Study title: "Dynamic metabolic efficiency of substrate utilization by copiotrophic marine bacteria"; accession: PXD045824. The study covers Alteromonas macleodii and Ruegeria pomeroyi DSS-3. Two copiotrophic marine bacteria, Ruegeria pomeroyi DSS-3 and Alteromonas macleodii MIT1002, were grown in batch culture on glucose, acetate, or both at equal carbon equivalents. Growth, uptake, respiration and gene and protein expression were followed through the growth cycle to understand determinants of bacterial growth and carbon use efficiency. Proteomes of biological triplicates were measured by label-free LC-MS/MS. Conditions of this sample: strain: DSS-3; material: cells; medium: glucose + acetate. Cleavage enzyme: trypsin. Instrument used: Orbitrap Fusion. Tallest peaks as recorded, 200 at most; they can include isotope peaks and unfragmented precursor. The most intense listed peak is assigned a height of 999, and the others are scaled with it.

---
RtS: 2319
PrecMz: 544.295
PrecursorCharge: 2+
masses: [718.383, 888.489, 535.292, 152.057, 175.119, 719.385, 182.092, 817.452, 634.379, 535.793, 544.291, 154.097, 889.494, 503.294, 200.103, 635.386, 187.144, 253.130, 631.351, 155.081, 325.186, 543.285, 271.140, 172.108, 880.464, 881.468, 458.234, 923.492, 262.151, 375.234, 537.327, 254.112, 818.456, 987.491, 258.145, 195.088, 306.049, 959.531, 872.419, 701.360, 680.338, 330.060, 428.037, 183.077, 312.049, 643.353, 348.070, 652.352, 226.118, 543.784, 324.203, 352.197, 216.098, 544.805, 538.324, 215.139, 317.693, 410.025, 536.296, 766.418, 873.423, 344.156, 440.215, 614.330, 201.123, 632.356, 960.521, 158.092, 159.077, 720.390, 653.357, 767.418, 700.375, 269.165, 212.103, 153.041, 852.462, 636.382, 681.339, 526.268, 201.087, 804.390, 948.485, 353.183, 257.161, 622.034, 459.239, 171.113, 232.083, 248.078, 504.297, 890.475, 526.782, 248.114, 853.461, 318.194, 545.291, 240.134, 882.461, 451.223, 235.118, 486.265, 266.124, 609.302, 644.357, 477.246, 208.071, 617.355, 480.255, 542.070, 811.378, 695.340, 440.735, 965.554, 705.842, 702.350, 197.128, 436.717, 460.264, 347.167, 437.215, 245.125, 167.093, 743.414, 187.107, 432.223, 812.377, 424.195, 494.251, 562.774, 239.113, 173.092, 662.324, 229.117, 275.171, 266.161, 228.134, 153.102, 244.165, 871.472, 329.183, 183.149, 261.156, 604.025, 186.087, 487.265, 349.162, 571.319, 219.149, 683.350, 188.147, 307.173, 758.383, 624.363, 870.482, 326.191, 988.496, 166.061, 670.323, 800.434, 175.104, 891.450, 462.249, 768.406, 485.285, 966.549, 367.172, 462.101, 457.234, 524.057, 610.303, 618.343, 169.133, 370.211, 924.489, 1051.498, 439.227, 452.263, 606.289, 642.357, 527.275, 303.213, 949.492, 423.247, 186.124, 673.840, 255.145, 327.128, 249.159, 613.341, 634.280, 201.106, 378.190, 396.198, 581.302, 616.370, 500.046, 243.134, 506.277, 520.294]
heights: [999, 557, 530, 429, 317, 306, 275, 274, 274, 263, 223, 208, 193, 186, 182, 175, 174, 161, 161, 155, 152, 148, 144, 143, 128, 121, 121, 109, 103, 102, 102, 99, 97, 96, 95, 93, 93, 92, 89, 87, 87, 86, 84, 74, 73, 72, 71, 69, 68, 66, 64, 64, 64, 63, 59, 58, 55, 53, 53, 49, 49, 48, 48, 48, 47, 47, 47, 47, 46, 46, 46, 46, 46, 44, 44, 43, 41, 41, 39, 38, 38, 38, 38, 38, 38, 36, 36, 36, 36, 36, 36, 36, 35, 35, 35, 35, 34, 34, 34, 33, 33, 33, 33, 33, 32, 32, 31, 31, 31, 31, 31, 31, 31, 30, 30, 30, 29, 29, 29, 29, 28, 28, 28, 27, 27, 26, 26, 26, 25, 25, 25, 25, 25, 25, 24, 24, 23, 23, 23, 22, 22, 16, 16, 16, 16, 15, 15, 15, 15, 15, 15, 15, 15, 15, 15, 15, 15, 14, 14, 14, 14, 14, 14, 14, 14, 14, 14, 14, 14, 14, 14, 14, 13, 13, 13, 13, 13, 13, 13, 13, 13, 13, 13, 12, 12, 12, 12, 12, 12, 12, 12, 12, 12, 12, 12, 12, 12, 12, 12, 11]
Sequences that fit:
* QAAVSQQLSR	99%
PTMs: none; Molecular formula: C44H78N16O16; Monoisotopic mass: 1086.5782 Da; Backbone bonds with an ion: 9 of 9; Protein match: Transcriptional regulator SoxR (SPO0989, Q5LUR4); Protein's organism: Ruegeria pomeroyi; Order not fixed by the main ion series: none
Peak annotations:
y1-NH3: 158.092
AV internal: 171.113
a2: 172.108
y1: 175.119
b2-H2O: 182.092
b2-NH3: 183.077
VS internal: 187.107
b2: 200.103
b2 13C: 201.106
LS internal: 201.123
SQ internal: 216.098
AVS-H2O internal: 240.134
y2-NH3: 245.125
b3-H2O: 253.130
b3-NH3: 254.112
AVS internal: 258.145
y2: 262.151
b3: 271.140
y5-H2O^2+: 307.173
QLS internal: 329.183
SQQ internal: 344.156
b4-H2O: 352.197
b4-NH3: 353.183
b4: 370.211
y3: 375.234
b5-H2O: 439.227
b5-NH3: 440.215
y4-H2O: 485.285
y4-NH3: 486.265
y4-NH3 13C: 487.265
y4: 503.294
y4 13C: 504.297
parent-H2O^2+: 535.292
parent-H2O^2+ 13C: 535.793
parent-H2O^2+ 13C2: 536.296
y5-H2O: 613.341
y5-NH3: 614.330
y5: 631.351
y5 13C: 632.356
b7-H2O: 695.340
y6-H2O: 700.375
y6-NH3: 701.360
y6: 718.383
y6 13C: 719.385
y6 13C2: 720.390
y7: 817.452
y7 13C: 818.456
y8-H2O: 870.482
y8: 888.489
y8 13C: 889.494
y9: 959.531
Probable co-eluting peptide: HGATIEAMQK (2+), giving b2 195.088, b3 266.124, y2 275.171, b4 367.172, y4 477.246, b5 480.255, y5 606.289, b6 609.302, b7 680.338, b8 811.378, y9 948.485